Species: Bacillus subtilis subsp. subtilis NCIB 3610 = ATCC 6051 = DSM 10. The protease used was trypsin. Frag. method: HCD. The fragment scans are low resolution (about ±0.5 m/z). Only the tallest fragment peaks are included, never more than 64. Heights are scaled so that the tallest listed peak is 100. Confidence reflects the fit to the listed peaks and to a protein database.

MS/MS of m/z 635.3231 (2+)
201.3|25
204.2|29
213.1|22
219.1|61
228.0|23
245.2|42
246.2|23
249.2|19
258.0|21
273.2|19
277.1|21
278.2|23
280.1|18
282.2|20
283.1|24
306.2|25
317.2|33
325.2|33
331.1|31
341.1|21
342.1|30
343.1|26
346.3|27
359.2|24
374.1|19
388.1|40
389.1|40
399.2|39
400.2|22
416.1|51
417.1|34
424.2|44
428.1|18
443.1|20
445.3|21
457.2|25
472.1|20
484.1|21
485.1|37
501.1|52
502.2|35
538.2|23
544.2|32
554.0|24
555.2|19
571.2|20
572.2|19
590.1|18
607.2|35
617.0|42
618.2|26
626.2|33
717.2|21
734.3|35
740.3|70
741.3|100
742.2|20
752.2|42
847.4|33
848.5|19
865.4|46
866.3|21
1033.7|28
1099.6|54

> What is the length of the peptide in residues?
11 amino acid residues.

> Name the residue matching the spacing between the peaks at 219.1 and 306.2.
For a gap of 87.1, the match is serine (S), with residue mass 87.0.

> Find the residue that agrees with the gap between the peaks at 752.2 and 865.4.
The gap equals 113.2 and corresponds to leucine or isoleucine (L/I), which has a residue mass of 113.1.

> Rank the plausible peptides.
QPLYSYIVSAE
Estimated confidence: very high
Competing matches: nothing close

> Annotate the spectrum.
219.1,y2
306.2,y3
752.2,b6
865.4,b7
484.1,b4-H2O
571.2,b5-H2O
734.3,b6-H2O
847.4,b7-H2O
626.2,precursor-H2O 2+
848.5,b7-H2O isotope
866.3,b7 isotope